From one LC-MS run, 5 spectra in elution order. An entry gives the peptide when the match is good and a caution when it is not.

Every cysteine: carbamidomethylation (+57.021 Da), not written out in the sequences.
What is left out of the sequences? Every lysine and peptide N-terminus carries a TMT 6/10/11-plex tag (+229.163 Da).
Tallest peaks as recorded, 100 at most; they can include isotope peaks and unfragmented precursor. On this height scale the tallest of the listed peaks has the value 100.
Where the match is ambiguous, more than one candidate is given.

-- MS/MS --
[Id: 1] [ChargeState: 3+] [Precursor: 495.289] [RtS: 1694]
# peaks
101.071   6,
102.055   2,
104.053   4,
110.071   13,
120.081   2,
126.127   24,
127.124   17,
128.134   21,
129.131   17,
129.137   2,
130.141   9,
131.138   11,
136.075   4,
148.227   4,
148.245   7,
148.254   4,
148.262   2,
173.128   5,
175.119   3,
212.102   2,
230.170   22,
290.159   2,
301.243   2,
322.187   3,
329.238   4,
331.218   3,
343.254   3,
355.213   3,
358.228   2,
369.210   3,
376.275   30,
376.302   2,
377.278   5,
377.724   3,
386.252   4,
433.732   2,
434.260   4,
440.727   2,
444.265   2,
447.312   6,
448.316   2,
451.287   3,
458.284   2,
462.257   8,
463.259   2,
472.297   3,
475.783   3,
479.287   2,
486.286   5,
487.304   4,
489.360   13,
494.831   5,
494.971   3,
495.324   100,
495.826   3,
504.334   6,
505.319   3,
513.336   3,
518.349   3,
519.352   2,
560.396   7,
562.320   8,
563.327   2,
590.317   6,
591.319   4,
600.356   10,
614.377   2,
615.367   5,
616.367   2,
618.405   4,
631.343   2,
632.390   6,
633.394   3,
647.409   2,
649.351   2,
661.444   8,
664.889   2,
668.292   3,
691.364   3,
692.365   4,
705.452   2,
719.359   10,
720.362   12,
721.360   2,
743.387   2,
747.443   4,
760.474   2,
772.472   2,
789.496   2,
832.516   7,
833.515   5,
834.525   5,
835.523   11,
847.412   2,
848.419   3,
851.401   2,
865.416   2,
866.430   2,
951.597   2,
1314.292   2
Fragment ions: 101.071 [Imm-Q]; 102.055 [Imm-E]; 110.071 [Imm-H]; 126.127 [reporter]; 127.124 [reporter]; 128.134 [reporter]; 129.131 [reporter]; 129.137 [reporter]; 130.141 [reporter]; 131.138 [reporter]; 230.170 [cleaved tag]; 343.254 [b1]; 369.210 [b4^2]; 376.275 [y1]; 377.278 [y1+i]; 433.732 [b5^2]; 472.297 [b2]; 487.304 [y2-H2O]; 505.319 [y2]; 600.356 [b3]; 618.405 [y3]; 747.443 [y4]
Proposed peptide: LEQHELEK (good, 95%)
Chemical formula: C60[13C]8H112N14[15N]2O20 | Backbone bonds with an ion: 7 of 7 | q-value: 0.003

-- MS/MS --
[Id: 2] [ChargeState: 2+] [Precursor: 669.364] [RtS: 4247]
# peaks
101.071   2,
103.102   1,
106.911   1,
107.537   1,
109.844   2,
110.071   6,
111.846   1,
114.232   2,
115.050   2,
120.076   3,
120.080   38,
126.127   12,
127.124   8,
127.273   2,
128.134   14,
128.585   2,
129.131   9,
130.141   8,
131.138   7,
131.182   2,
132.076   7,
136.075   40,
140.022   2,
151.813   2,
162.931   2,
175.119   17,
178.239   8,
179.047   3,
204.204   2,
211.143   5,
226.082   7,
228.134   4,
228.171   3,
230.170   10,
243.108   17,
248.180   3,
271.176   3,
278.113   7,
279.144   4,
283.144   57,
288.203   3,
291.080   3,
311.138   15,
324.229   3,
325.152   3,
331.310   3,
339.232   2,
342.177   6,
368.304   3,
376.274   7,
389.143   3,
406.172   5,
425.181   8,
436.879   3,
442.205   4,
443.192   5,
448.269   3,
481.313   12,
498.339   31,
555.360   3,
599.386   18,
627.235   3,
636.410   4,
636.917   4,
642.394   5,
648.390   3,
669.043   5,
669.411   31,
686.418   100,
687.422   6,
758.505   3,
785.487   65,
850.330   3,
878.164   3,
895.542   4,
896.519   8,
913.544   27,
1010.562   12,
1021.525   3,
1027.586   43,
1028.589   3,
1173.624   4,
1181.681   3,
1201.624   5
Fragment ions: -
Proposed peptide: unknown

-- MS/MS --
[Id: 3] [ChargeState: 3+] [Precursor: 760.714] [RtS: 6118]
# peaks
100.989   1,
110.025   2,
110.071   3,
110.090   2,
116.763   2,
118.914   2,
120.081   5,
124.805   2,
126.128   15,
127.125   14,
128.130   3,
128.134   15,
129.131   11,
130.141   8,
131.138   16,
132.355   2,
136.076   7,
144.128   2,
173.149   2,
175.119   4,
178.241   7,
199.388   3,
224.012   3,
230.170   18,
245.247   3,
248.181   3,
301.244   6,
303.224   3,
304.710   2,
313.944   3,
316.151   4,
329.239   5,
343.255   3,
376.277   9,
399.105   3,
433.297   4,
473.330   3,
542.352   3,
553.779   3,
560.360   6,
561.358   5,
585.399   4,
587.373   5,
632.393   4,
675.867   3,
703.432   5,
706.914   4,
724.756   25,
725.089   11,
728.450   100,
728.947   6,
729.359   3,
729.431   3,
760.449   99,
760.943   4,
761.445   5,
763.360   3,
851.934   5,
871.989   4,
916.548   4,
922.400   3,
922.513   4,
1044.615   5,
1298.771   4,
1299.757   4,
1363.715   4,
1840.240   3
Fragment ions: -
Proposed peptide: no reliable match

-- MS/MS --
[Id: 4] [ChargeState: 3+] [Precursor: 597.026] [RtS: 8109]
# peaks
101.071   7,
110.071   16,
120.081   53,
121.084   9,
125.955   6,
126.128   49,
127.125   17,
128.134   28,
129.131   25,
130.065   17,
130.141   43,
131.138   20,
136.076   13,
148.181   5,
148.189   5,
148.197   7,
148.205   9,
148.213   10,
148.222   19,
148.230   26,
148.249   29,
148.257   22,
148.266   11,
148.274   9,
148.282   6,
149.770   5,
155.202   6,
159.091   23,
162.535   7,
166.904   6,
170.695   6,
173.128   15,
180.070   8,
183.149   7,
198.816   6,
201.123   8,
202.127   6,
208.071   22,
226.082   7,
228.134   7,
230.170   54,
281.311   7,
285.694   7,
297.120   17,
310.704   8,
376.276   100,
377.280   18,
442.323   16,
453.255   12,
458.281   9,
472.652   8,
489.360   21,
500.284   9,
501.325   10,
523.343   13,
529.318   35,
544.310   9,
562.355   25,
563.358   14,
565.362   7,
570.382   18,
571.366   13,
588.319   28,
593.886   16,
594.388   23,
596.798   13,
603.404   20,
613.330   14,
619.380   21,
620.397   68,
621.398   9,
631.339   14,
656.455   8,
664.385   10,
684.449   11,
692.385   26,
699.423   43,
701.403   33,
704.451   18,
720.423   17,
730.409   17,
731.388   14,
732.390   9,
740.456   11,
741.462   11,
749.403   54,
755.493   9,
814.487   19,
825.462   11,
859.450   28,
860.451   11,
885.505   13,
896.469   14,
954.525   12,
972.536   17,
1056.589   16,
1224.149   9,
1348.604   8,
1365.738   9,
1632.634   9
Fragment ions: -
Proposed peptide: no peptide assigned

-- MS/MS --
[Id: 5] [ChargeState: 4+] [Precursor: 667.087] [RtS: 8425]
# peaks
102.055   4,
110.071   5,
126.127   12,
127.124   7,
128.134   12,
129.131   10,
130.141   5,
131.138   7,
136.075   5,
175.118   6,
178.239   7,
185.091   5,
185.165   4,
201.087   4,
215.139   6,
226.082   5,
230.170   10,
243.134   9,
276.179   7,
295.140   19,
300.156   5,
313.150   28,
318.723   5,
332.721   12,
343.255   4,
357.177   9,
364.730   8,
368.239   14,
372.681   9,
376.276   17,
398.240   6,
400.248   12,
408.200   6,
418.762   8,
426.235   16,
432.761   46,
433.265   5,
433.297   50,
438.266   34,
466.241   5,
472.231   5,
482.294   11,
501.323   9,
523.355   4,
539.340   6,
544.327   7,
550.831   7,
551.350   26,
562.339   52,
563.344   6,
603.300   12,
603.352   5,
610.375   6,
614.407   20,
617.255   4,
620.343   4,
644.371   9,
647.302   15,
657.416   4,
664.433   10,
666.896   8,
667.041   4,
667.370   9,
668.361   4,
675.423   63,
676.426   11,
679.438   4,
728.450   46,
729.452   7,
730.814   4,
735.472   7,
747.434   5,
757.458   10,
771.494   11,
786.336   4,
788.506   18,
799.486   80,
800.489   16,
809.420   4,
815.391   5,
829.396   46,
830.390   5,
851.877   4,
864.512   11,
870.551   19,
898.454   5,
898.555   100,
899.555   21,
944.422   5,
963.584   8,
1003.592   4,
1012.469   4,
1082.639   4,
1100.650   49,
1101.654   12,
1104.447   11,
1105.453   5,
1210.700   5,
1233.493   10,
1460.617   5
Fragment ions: -
Proposed peptide: unassigned

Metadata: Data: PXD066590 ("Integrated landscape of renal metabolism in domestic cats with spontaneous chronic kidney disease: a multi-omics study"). The sample derives from Felis catus. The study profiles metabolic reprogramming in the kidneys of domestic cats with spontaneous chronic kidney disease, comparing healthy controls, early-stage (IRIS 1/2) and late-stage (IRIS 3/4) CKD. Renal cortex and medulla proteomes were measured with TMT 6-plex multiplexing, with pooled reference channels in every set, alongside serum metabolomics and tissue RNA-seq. The sample: material: kidney medulla. Proteolytic enzyme: trypsin. Note that the instrument was Orbitrap Fusion Lumos.